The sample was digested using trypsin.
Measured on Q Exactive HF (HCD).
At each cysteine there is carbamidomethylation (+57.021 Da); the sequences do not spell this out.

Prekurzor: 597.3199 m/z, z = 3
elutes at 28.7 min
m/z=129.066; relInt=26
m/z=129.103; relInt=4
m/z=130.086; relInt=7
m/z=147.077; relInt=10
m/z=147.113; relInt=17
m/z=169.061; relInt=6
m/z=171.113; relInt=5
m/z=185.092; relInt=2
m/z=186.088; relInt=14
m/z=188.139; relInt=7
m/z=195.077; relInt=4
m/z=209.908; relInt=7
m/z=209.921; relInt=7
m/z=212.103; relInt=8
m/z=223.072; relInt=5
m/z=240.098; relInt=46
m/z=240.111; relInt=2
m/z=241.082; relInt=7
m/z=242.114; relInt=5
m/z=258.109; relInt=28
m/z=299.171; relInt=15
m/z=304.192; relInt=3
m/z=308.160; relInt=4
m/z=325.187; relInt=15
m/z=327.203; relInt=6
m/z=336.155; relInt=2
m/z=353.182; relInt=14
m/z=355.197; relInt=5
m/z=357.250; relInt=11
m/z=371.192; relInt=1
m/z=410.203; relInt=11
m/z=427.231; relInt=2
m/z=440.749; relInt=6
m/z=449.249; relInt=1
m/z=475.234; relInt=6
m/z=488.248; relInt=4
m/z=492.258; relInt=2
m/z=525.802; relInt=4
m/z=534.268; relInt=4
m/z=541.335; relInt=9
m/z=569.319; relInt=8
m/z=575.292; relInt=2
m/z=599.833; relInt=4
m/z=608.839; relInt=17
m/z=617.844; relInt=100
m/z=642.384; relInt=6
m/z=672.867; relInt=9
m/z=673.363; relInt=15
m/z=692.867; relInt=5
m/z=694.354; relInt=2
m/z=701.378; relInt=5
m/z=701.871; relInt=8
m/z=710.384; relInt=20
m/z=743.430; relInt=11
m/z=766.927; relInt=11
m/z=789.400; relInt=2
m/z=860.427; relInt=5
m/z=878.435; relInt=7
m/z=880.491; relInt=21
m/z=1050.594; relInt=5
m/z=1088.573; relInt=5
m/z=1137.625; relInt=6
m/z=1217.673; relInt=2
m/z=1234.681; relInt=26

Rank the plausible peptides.
EQIGQPSGIHTTPSPIK
Confidence: almost certain, 99%

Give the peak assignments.
129.103 y1-H2O | 130.086 y1-NH3 | 147.113 y1 | 171.113 IG internal | 185.092 PS internal | 186.088 GQ internal | 240.098 b2-H2O | 241.082 b2-NH3 | 242.114 PSG internal | 258.109 b2 | 299.171 QIG internal | 353.182 b3-H2O | 355.197 PSGI internal | 357.250 y3 | 371.192 b3 | 410.203 b4-H2O | 427.231 QIGQ internal | 440.749 y8++ | 492.258 PSGIH internal | 525.802 y10++ | 541.335 y5 | 569.319 y11++ | 608.839 y12-H2O++ | 617.844 y12++ | 642.384 y6 | 672.867 y13-H2O++ | 673.363 y13-NH3++ | 701.378 y14-H2O++ | 701.871 y14-NH3++ | 710.384 y14++ | 743.430 y7 | 766.927 y15++ | 880.491 y8 | 1050.594 y10 | 1137.625 y11 | 1234.681 y12

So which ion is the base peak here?
At m/z 617.844 the ion is y12++, which denotes the last 12 residues (PSGIHTTPSPIK), charge 2+.